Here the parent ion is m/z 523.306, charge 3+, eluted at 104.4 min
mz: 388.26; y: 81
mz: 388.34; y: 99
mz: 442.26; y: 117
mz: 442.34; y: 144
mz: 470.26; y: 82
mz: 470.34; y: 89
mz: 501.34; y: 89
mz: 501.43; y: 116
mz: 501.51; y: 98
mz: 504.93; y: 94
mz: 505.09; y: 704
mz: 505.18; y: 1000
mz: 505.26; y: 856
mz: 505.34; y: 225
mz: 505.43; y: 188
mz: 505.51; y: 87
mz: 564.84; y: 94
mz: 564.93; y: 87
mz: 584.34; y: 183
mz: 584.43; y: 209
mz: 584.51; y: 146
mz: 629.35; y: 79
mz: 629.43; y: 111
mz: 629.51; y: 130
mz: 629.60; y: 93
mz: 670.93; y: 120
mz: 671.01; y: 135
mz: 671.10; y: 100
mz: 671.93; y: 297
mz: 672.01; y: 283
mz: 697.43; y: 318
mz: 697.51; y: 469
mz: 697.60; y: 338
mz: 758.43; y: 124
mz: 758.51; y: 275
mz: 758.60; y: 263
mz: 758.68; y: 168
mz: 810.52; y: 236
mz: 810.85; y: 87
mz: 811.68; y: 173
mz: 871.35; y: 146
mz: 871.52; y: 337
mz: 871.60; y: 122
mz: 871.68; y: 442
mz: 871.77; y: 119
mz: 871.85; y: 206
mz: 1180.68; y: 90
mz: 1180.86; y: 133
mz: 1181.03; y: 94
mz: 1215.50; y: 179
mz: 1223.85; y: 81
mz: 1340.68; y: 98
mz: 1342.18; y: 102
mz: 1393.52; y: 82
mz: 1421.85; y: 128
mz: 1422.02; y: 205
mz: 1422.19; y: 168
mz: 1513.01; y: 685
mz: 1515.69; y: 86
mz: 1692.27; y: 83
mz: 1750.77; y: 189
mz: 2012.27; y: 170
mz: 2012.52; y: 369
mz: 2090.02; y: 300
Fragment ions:
- 697.51: b6
- 871.68: y7
- 758.51: y6
- 810.52: b7
- 584.43: b5
- 1422.02: b12
- 671.01: y11++
- 1180.86: b10
- 629.51: y5
- 501.43: y4
- 388.34: y3
- 1340.68: y11
- 470.34: b8++
Putative peptide: NLQDIIIEQLQLK
Confidence in the match: very likely
Close rivals: nothing close
Molecular formula: C70H122N18O22 | Theoretical neutral mass: 1566.8981 Da | Matched intensity: 20% | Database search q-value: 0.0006 | Specificity: one end was not made by the enzyme

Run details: The study covers Mycoplasmoides genitalium G37 and Mycoplasma mycoides subsp. capri str. GM12. The sample: strain: JCVI-Syn3A; material: membrane-enriched cell fraction; genotype: synthetic minimal genome; medium: SP4 medium with 3 mg/mL maltose; time: stationary phase; extract: trypsin/Lys-C digest, C18 cleanup. Digestion protease: trypsin. Mass spectrometer used: LTQ Orbitrap Velos Pro. Low-resolution MS/MS; allow 0.5 m/z on fragment masses.